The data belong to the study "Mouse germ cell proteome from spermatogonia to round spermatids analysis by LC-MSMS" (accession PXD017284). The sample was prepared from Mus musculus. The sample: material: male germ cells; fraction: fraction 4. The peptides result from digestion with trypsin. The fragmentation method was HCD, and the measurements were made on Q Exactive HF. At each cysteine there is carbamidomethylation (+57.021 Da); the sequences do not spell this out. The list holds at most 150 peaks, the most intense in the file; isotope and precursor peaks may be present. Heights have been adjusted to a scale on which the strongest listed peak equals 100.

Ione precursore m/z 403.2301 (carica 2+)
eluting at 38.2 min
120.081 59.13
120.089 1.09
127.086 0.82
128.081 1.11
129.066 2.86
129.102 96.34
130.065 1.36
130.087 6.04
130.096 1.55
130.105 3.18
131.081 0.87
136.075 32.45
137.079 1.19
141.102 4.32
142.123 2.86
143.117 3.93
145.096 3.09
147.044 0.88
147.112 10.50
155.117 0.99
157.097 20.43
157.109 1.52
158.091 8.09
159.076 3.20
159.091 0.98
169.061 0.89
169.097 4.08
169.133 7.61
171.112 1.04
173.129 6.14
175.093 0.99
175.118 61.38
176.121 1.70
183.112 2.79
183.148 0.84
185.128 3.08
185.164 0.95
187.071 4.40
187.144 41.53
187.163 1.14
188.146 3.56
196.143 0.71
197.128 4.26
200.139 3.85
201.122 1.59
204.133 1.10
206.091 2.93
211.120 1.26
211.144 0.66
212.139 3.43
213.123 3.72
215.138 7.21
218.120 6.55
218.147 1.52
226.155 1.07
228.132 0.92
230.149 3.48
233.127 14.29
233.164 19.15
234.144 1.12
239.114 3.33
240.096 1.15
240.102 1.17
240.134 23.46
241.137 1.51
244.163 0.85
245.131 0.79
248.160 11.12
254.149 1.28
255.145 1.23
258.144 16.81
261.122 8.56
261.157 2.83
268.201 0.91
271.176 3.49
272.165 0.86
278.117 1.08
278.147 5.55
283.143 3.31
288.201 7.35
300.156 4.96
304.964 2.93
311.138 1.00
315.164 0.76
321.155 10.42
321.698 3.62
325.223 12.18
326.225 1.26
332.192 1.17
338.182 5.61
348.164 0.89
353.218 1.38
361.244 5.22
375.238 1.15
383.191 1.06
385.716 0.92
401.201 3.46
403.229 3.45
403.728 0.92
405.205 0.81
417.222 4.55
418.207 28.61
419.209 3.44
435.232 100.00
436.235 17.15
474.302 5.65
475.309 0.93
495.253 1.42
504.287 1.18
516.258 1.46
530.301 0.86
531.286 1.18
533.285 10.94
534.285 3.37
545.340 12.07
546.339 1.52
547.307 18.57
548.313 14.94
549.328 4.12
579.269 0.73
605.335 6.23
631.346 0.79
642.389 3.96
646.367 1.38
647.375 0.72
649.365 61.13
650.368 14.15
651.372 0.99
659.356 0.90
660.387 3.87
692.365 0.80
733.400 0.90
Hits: {"YPAVSLR": "90%"}
Modified residues: none
Chemical formula: C37H60N10O10
Theoretical neutral mass: 804.4494 Da
Precursor error: -4.6 ppm
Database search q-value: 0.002
Observed mass: 804.446 Da
Order not fixed by the main ion series: none
Ion assignments:
immonium Y	136.075
immonium Y isotope	137.079
y1-H2O	157.109
y1-NH3	158.091
y1	175.118
y1 isotope	176.121
a2	233.127
b2	261.122
y2-NH3	271.176
y2	288.201
y6(2+)	321.698
y3	375.238
parent(2+)	403.229
parent(2+) isotope	403.728
y4	474.302
y4 isotope	475.309
y5	545.340
y5 isotope	546.339
b6	631.346
y6	642.389